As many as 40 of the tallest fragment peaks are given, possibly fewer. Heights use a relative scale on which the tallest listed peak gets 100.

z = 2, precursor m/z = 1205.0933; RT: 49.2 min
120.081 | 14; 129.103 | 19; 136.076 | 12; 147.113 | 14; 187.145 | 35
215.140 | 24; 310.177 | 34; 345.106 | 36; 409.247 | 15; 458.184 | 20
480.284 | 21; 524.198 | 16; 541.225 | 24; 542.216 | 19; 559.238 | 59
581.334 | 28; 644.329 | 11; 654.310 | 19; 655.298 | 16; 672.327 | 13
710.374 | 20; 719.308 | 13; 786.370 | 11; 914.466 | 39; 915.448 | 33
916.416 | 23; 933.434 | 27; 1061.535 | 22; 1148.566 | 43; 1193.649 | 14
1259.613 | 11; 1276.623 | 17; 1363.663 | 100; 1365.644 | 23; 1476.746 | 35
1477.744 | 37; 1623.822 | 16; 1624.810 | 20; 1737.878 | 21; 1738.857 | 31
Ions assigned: 120.081 -> imm(F) | 129.103 -> y1-H2O | 136.076 -> imm(Y) | 147.113 -> y1 | 187.145 -> a2 | 215.140 -> b2 | 310.177 -> y2 | 345.106 -> DND internal | 409.247 -> y3 | 480.284 -> y4 | 541.225 -> b5-H2O | 542.216 -> b5-NH3 | 559.238 -> b5 | 581.334 -> y5 | 644.329 -> a6 | 654.310 -> b6-H2O | 655.298 -> b6-NH3 | 672.327 -> b6 | 710.374 -> y6 | 786.370 -> b7 | 914.466 -> y8 | 916.416 -> b8-NH3 | 933.434 -> b8 | 1061.535 -> y9 | 1148.566 -> y10 | 1259.613 -> y11-NH3 | 1276.623 -> y11 | 1363.663 -> y12 | 1476.746 -> y13 | 1477.744 -> y13+i | 1623.822 -> y14
Best candidate: TIDNDINFISQSFGFETAVYK
Confidence in the match: 99%
Precursor mass error: +7.7 ppm; Explained intensity: 81%; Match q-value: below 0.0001; Taxon: Nitratidesulfovibrio vulgaris; Order taken from the database: T1-I2, D3-D5, G14-F15

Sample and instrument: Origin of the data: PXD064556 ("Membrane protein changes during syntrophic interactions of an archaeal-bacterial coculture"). The study's record names Nitratidesulfovibrio vulgaris str. Hildenborough and Methanococcus maripaludis S2. Experimental condition: material: whole cells; medium: CCMA medium, anaerobic, 37 °C; time: stationary phase. Enzyme: trypsin. Instrument: Orbitrap Exploris 480 (fragmentation by HCD).